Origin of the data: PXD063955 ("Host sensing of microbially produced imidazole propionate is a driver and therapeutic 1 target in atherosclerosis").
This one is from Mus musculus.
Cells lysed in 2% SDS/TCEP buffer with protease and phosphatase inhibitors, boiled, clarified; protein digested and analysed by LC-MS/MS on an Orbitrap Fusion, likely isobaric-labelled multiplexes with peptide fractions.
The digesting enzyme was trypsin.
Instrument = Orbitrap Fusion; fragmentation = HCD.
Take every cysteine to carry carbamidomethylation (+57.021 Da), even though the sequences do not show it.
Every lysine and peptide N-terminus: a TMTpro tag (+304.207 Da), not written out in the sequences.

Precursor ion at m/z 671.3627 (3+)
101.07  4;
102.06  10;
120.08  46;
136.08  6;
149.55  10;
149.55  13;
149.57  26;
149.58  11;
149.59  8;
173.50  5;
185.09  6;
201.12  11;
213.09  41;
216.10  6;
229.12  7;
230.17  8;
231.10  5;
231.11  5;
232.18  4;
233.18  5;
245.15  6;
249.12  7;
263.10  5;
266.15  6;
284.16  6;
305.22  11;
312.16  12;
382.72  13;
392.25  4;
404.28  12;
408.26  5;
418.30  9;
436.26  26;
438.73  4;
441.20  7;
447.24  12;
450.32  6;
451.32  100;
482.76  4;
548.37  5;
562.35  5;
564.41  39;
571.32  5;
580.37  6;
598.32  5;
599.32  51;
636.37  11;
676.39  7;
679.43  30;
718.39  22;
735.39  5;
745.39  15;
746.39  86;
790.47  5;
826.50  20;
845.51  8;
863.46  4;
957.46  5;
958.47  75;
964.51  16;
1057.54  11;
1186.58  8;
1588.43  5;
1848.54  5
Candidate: MYFPDVEFDIK
ID confidence: very strong, 99%
Mods: only the fixed ones
Elemental formula: C83[13C]14H144N14[15N]4O25S
Precursor mass error: +2.0 ppm
Intensity explained: 68%
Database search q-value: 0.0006
Protein match: AHNAK nucleoprotein (Ahnak, E9Q616)
Species: Mus musculus
Order not fixed by the main ion series: P4-D5
Explained peaks:
101.07  4 = ?;
102.06  10 = imm E;
120.08  46 = imm F;
136.08  6 = imm Y;
149.55  10 = ?;
149.55  13 = ?;
149.57  26 = ?;
149.58  11 = ?;
149.59  8 = ?;
173.50  5 = ?;
185.09  6 = internal-PD-CO;
201.12  11 = internal-VE-CO;
213.09  41 = internal-PD;
216.10  6 = ?;
229.12  7 = internal-VE;
230.17  8 = ?;
231.10  5 = ?;
231.11  5 = ?;
232.18  4 = ?;
233.18  5 = ?;
245.15  6 = ?;
249.12  7 = ?;
263.10  5 = internal-FD;
266.15  6 = ?;
284.16  6 = ?;
305.22  11 = intact tag;
312.16  12 = internal-PDV;
382.72  13 = ?;
392.25  4 = ?;
404.28  12 = ?;
408.26  5 = a1;
418.30  9 = ?;
436.26  26 = b1;
438.73  4 = ?;
441.20  7 = internal-PDVE;
447.24  12 = ?;
450.32  6 = ?;
451.32  100 = y1;
482.76  4 = ?;
548.37  5 = ?;
562.35  5 = ?;
564.41  39 = y2;
571.32  5 = a2;
580.37  6 = ?;
598.32  5 = ?;
599.32  51 = b2;
636.37  11 = ?;
676.39  7 = ?;
679.43  30 = y3;
718.39  22 = a3;
735.39  5 = ?;
745.39  15 = ?;
746.39  86 = b3;
790.47  5 = ?;
826.50  20 = y4;
845.51  8 = ?;
863.46  4 = ?;
957.46  5 = ?;
958.47  75 = b5;
964.51  16 = ?;
1057.54  11 = b6;
1186.58  8 = b7;
1588.43  5 = ?;
1848.54  5 = ?